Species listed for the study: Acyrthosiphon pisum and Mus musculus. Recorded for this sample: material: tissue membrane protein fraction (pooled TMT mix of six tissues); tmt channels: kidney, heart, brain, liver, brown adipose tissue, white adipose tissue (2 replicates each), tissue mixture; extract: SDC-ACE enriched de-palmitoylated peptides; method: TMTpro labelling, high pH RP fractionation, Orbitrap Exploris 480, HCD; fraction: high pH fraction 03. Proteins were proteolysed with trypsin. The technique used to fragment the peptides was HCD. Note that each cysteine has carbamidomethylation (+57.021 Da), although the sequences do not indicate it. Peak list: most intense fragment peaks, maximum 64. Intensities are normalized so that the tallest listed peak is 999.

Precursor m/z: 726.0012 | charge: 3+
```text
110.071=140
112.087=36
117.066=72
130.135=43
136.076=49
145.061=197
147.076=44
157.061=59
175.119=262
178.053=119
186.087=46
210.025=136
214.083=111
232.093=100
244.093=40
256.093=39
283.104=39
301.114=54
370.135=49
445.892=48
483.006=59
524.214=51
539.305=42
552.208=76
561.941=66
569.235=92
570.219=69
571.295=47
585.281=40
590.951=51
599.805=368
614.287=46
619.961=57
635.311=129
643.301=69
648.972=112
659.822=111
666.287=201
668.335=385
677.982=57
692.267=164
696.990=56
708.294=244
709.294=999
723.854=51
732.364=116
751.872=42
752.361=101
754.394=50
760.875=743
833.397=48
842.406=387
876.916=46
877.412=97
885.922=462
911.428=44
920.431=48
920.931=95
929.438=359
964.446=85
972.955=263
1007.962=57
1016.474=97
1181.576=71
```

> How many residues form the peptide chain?
22 residues in total.

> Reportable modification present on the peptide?
No, none.

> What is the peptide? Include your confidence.
SGSSSSYGQHGSGSRQSLGHGR, almost certain

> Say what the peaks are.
[(760.875, "y15^2"), (885.922, "y17^2"), (842.406, "y16^2"), (668.335, "y13^2"), (599.805, "y12^2"), (929.438, "y18^2"), (972.955, "y19^2"), (175.119, "y1"), (145.061, "b2"), (110.071, "Imm-H"), (732.364, "y14^2"), (648.972, "y19^3"), (214.083, "b3-18"), (659.822, "y13-17^2"), (752.361, "y15-17^2"), (232.093, "b3"), (877.412, "y17-17^2"), (1016.474, "y20^2"), (920.931, "y18-17^2"), (964.446, "y19-17^2"), (117.066, "a2"), (1181.576, "y12-17"), (677.982, "y20^3"), (1007.962, "y20-17^2"), (696.990, "y21^3"), (301.114, "b4-18"), (723.854, "y14-17^2"), (754.394, "y7"), (136.076, "Imm-Y"), (833.397, "y16-18^2"), (920.431, "y18-18^2"), (571.295, "y11^2"), (876.916, "y17-18^2"), (186.087, "int(GQ)"), (751.872, "y15-18^2"), (539.305, "y5"), (112.087, "Imm-R-17")]